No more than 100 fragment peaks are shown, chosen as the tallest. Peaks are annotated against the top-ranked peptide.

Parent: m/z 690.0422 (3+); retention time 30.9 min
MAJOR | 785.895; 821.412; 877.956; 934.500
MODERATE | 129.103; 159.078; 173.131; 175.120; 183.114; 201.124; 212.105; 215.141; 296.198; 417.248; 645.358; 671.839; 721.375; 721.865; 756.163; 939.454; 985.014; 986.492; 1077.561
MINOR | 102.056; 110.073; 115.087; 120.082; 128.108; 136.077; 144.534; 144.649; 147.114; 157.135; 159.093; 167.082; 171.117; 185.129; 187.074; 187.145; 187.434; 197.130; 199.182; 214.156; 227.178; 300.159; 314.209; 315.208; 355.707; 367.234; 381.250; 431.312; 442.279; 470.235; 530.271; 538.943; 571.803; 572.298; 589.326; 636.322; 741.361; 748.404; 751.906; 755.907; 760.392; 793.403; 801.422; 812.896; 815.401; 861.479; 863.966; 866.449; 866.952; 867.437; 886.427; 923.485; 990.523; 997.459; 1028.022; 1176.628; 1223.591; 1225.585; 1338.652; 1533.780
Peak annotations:
mz,ion
175.120,y1
417.248,y3
645.358,y5
760.392,y6
986.492,y8
571.803,y9^2
636.322,y10^2
671.839,y11^2
721.375,y12^2
785.895,y13^2
821.412,y14^2
877.956,y15^2
934.500,y16^2
985.014,y17^2
201.124,b2
314.209,b3
812.896,y14-NH3^2
183.114,b2-H2O
296.198,b3-H2O
173.131,a2
157.135,int LA-CO
185.129,int LA
187.145,int TI-CO
197.130,int TI-H2O
199.182,int IL-CO
215.141,int TI
227.178,int IL
300.159,int AEV
102.056,immonium E
Proposed peptide: VTILAEVAERPEDIDIER
Probability correct: 0.99
Other contenders: none in contention
Precursor mass error: +9.6 ppm | Explained intensity: 63% | Bonds covered: 14 of 17 | Precursor neutral mass: 2067.105 Da

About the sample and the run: Experimental condition: material: cells; genotype: wild type; treatment: electron donor: ethanol; dose: 20 mM; medium: sulfate basal medium with cobalt and vitamin B12; time: mid-exponential phase. The proteins underwent trypsin digestion. The instrument was Orbitrap Exploris 480, and the fragmentation method was HCD.